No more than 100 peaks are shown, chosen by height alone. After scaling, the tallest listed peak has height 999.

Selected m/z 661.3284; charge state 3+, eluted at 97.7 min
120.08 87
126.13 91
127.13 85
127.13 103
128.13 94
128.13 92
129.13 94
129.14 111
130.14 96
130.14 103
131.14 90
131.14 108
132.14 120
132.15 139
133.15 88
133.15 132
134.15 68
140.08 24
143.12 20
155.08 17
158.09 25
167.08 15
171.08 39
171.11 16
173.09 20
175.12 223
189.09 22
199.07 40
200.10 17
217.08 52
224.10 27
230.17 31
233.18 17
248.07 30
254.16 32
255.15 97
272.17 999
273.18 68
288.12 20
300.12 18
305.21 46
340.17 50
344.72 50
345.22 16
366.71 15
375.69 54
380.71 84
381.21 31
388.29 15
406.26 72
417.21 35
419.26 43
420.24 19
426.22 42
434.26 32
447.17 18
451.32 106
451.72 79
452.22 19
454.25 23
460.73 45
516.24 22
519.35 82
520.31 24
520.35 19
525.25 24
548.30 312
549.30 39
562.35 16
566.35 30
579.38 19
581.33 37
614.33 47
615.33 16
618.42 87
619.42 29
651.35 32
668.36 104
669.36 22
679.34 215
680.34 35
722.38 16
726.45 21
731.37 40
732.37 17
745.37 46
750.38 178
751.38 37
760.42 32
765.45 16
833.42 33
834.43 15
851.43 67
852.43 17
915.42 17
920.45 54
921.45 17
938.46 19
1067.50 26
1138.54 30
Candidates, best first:
- [TMTpro]-NEMATSEAVMGLGDPR (confidence 99%)
PTMs: a TMTpro tag on the N-terminus
Molecular formula: C75[13C]7H137N21[15N]2O29S2
Calculated mass: 1980.9570 Da
Precursor error: +3.2 ppm
Bond coverage: 12 of 15
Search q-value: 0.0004
Source protein: Gamma-aminobutyric acid receptor subunit beta-2 (Gabrb2, P63138)
Residues: 375-390
Observed mass: 1980.963 Da
Matched peaks: y1 = 175.12 | y2 = 272.17 | y6 = 614.33 | y7 = 745.37 | b1 = 419.26 | b2 = 548.30 | b3 = 679.34 | b4 = 750.38 | b5 = 851.43 | b6 = 938.46 | b7 = 1067.50 | b8 = 1138.54 | y1-NH3 = 158.09 | y2-H2O = 254.16 | y2-NH3 = 255.15 | b5-H2O = 833.42 | b6-H2O = 920.45 | a2 = 520.31 | a3 = 651.35 | a4 = 722.38 | internal AV-CO = 143.12 | internal AT-H2O = 155.08 | internal TS-H2O = 171.08 | internal AV = 171.11 | internal AT = 173.09 | internal TS = 189.09 | internal SE-H2O = 199.07 | internal SE = 217.08 | internal SEA = 288.12 | cleaved tag = 305.21 | tag reporter = 126.13 | tag reporter = 127.13 | tag reporter = 127.13 | tag reporter = 128.13 | tag reporter = 128.13 | tag reporter = 129.13 | tag reporter = 129.14 | tag reporter = 130.14 | tag reporter = 130.14 | tag reporter = 131.14 | tag reporter = 131.14 | tag reporter = 132.14 | tag reporter = 132.15 | tag reporter = 133.15 | tag reporter = 133.15 | tag reporter = 134.15 | y2+i = 273.18 | b2+i = 549.30 | y6+i = 615.33 | b3+i = 680.34 | b4+i = 751.38 | b5+i = 852.43 | b6-H2O+i = 921.45

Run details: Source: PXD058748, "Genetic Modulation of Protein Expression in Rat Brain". The sample was obtained from Rattus norvegicus. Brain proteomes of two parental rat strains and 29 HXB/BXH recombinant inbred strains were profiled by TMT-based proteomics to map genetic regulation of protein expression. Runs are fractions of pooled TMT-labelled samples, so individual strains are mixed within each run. Recorded for this sample: material: whole brain. The proteins had been digested by trypsin. Mass spectrometer Orbitrap Fusion, fragmentation HCD.